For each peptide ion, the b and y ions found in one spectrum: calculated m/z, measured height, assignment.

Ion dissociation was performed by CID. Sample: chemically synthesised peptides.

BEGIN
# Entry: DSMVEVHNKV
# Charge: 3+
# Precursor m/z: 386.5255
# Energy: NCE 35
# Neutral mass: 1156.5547
MZ | RA % | ion
---: | ---: | ---:
118.086 | 6 | y1
203.066 | 13 | b2
246.181 | 2 | y2
249.145 | 2 | y4^2
298.679 | 10 | y5^2
334.107 | 7 | b3
363.201 | 15 | y6^2
399.676 | 4 | b7^2
412.735 | 72 | y7^2
433.175 | 6 | b4
456.698 | 34 | b8^2
478.255 | 100 | y8^2
497.283 | 2 | y4
520.745 | 83 | b9^2
521.771 | 43 | y9^2
562.218 | 2 | b5
596.352 | 2 | y5
661.286 | 1 | b6
725.394 | 1 | y6
798.345 | 1 | b7
824.462 | 1 | y7
912.388 | 1 | b8
END

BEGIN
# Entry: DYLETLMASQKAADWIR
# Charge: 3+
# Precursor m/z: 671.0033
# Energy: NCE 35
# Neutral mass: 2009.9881
MZ | RA % | ion
---: | ---: | ---:
279.098 | 24 | b2
288.203 | 1 | y2
295.158 | 2 | y4^2
366.195 | 1 | y6^2
392.182 | 14 | b3
430.243 | 2 | y7^2
474.282 | 8 | y3
494.272 | 4 | y8^2
521.224 | 15 | b4
537.788 | 47 | y9^2
573.307 | 25 | y10^2
589.309 | 22 | y4
622.272 | 9 | b5
638.827 | 22 | y11^2
640.813 | 22 | b11^2
660.346 | 31 | y5
676.332 | 7 | b12^2
695.369 | 21 | y12^2
711.850 | 22 | b13^2
731.383 | 11 | y6
735.356 | 14 | b6
745.893 | 70 | y13^2
810.414 | 100 | y14^2
859.478 | 13 | y7
862.403 | 3 | b15^2
866.956 | 83 | y15^2
918.945 | 7 | b16^2
937.434 | 14 | b8
948.488 | 1 | y16^2
1024.466 | 3 | b9
1152.524 | 3 | b10
1276.647 | 1 | y11
1280.619 | 1 | b11
1351.656 | 1 | b12
1537.720 | 1 | b14
END

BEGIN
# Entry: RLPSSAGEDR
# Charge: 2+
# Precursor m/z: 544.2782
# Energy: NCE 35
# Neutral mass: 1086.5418
MZ | RA % | ion
---: | ---: | ---:
175.119 | 33 | y1
270.192 | 7 | b2
271.158 | 2 | b5^2
274.127 | 6 | y5^2
290.146 | 28 | y2
317.643 | 1 | y6^2
335.188 | 5 | b7^2
361.159 | 6 | y7^2
367.245 | 5 | b3
399.709 | 6 | b8^2
409.686 | 12 | y8^2
419.188 | 5 | y3
454.277 | 13 | b4
457.222 | 9 | b9^2
466.228 | 18 | y9^2
476.210 | 13 | y4
612.346 | 12 | b6
634.279 | 10 | y6
669.368 | 18 | b7
798.410 | 47 | b8
818.364 | 31 | y8
913.437 | 100 | b9
931.448 | 19 | y9
END

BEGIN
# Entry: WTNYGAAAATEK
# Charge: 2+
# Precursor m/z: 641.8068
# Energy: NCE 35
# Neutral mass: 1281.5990
MZ | RA % | ion
---: | ---: | ---:
276.155 | 2 | y2
288.134 | 34 | b2
331.179 | 1 | y7^2
359.690 | 1 | y8^2
377.203 | 7 | y3
402.177 | 10 | b3
441.222 | 1 | y9^2
448.240 | 11 | y4
498.243 | 2 | y10^2
519.277 | 13 | y5
565.241 | 23 | b4
590.314 | 20 | y6
622.262 | 6 | b5
661.352 | 10 | y7
693.299 | 5 | b6
718.373 | 70 | y8
764.336 | 4 | b7
835.373 | 4 | b8
881.436 | 38 | y9
906.410 | 4 | b9
995.479 | 100 | y10
1007.458 | 2 | b10
1096.527 | 2 | y11
1136.501 | 2 | b11
END

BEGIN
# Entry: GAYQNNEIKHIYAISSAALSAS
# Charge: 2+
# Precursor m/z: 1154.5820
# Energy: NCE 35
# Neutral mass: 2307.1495
MZ | RA % | ion
---: | ---: | ---:
377.203 | 1 | y4
420.188 | 1 | b4
448.240 | 1 | y5
519.277 | 1 | y6
534.231 | 3 | b5
606.309 | 1 | y7
634.823 | 1 | b11^2
648.274 | 1 | b6
693.341 | 8 | y8
716.354 | 2 | b12^2
751.873 | 8 | b13^2
766.428 | 1 | y15^2
777.316 | 10 | b7
806.425 | 4 | y9
808.415 | 16 | b14^2
830.949 | 2 | y16^2
851.931 | 10 | b15^2
877.463 | 7 | y10
887.970 | 2 | y17^2
890.400 | 8 | b8
895.447 | 5 | b16^2
930.966 | 28 | b17^2
944.992 | 3 | y18^2
966.484 | 60 | b18^2
1009.021 | 14 | y19^2
1018.495 | 5 | b9
1023.026 | 100 | b19^2
1040.526 | 4 | y11
1066.542 | 54 | b20^2
1090.553 | 6 | y20^2
1102.061 | 71 | b21^2
1126.071 | 3 | y21^2
1155.554 | 2 | b10
1268.638 | 39 | b11
1290.669 | 6 | y13
1418.764 | 8 | y14
1431.702 | 33 | b12
1502.739 | 25 | b13
1531.848 | 4 | y15
1615.823 | 79 | b14
1660.891 | 3 | y16
1702.855 | 12 | b15
1774.933 | 2 | y17
1789.887 | 4 | b16
1860.924 | 5 | b17
1888.976 | 1 | y18
1931.961 | 2 | b18
END

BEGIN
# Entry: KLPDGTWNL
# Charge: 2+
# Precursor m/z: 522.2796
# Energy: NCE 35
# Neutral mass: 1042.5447
MZ | RA % | ion
---: | ---: | ---:
242.186 | 40 | b2
246.145 | 17 | y2
256.147 | 1 | b5^2
339.239 | 3 | b3
399.711 | 6 | b7^2
432.224 | 15 | y3
454.266 | 14 | b4
456.732 | 65 | b8^2
511.287 | 4 | b5
533.272 | 2 | y4
590.293 | 6 | y5
612.335 | 20 | b6
705.320 | 7 | y6
798.414 | 41 | b7
802.373 | 100 | y7
912.457 | 43 | b8
915.457 | 2 | y8
END

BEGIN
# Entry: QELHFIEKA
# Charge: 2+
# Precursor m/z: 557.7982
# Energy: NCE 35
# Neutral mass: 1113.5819
MZ | RA % | ion
---: | ---: | ---:
218.150 | 20 | y2
254.629 | 2 | b4^2
258.108 | 12 | b2
304.176 | 1 | y5^2
328.164 | 1 | b5^2
347.193 | 18 | y3
371.193 | 7 | b3
372.706 | 6 | y6^2
384.706 | 4 | b6^2
429.248 | 8 | y7^2
449.227 | 2 | b7^2
460.277 | 17 | y4
493.769 | 2 | y8^2
508.251 | 9 | b4
513.274 | 100 | b8^2
607.345 | 16 | y5
655.320 | 12 | b5
744.404 | 23 | y6
768.404 | 8 | b6
857.488 | 11 | y7
897.446 | 21 | b7
986.531 | 3 | y8
END

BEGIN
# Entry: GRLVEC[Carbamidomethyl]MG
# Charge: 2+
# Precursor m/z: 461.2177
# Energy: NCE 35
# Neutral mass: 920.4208
MZ | RA % | ion
---: | ---: | ---:
207.080 | 6 | y2
214.130 | 1 | b2
278.166 | 1 | b5^2
327.214 | 1 | b3
358.181 | 3 | b6^2
367.110 | 9 | y3
423.702 | 100 | b7^2
426.282 | 12 | b4
432.707 | 1 | y7^2
496.153 | 8 | y4
555.325 | 10 | b5
595.221 | 1 | y5
708.305 | 2 | y6
715.356 | 16 | b6
846.396 | 1 | b7
END

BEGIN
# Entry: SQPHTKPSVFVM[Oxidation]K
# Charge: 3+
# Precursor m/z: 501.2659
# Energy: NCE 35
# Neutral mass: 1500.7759
MZ | RA % | ion
---: | ---: | ---:
147.578 | 1 | y2^2
197.112 | 1 | y3^2
216.098 | 8 | b2
270.646 | 1 | y4^2
276.132 | 1 | b5^2
294.148 | 1 | y2
313.151 | 1 | b3
320.180 | 3 | y5^2
340.180 | 1 | b6^2
363.696 | 1 | y6^2
388.706 | 1 | b7^2
393.217 | 1 | y3
412.223 | 4 | y7^2
432.222 | 1 | b8^2
450.210 | 1 | b4
476.270 | 1 | y8^2
481.756 | 1 | b9^2
526.794 | 1 | y9^2
540.285 | 1 | y4
551.257 | 1 | b5
555.291 | 1 | b10^2
595.324 | 3 | y10^2
604.825 | 1 | b11^2
639.353 | 1 | y5
643.850 | 100 | y11^2
678.342 | 1 | b12^2
679.352 | 1 | b6
726.385 | 1 | y6
776.405 | 1 | b7
823.438 | 3 | y7
863.437 | 1 | b8
951.533 | 1 | y8
962.505 | 1 | b9
1052.581 | 1 | y9
1109.574 | 1 | b10
END

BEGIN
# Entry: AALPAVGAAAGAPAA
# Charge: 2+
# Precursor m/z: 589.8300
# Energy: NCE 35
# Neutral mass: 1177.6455
MZ | RA % | ion
---: | ---: | ---:
256.166 | 4 | b3
258.145 | 3 | y3
329.182 | 3 | y4
353.218 | 4 | b4
386.203 | 2 | y5
424.255 | 2 | b5
457.241 | 5 | y6
523.324 | 14 | b6
528.278 | 6 | y7
580.345 | 100 | b7
599.315 | 1 | y8
651.382 | 2 | b8
656.336 | 3 | y9
722.420 | 2 | b9
793.457 | 2 | b10
826.442 | 2 | y11
850.478 | 1 | b11
921.515 | 2 | b12
923.495 | 19 | y12
1018.568 | 3 | b13
1036.579 | 3 | y13
1089.605 | 1 | b14
1107.616 | 1 | y14
END

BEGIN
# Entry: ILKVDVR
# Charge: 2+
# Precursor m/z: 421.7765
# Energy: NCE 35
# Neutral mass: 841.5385
MZ | RA % | ion
---: | ---: | ---:
175.119 | 3 | y1
227.175 | 6 | b2
274.187 | 100 | y2
285.186 | 1 | b5^2
308.692 | 24 | y5^2
334.721 | 1 | b6^2
355.270 | 2 | b3
365.235 | 10 | y6^2
389.214 | 5 | y3
454.339 | 3 | b4
488.283 | 15 | y4
569.366 | 75 | b5
616.378 | 30 | y5
668.434 | 1 | b6
729.462 | 2 | y6
END

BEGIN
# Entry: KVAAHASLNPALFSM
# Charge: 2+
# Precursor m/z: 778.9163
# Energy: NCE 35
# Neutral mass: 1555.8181
MZ | RA % | ion
---: | ---: | ---:
228.171 | 1 | b2
237.090 | 1 | y2
299.208 | 1 | b3
333.190 | 1 | b7^2
370.245 | 1 | b4
384.159 | 4 | y3
389.732 | 1 | b8^2
446.754 | 1 | b9^2
495.280 | 1 | b10^2
497.243 | 2 | y4
507.304 | 3 | b5
530.799 | 11 | b11^2
568.280 | 1 | y5
578.341 | 10 | b6
587.341 | 46 | b12^2
594.298 | 1 | y11^2
629.816 | 1 | y12^2
660.875 | 100 | b13^2
665.333 | 24 | y6
665.335 | 24 | y13^2
665.373 | 24 | b7
704.391 | 60 | b14^2
892.460 | 28 | y8
892.500 | 28 | b9
979.492 | 4 | y9
989.553 | 1 | b10
1050.529 | 2 | y10
1060.590 | 10 | b11
1173.674 | 25 | b12
1187.588 | 3 | y11
1258.625 | 2 | y12
1320.742 | 2 | b13
1329.662 | 1 | y13
1407.774 | 1 | b14
1428.730 | 1 | y14
END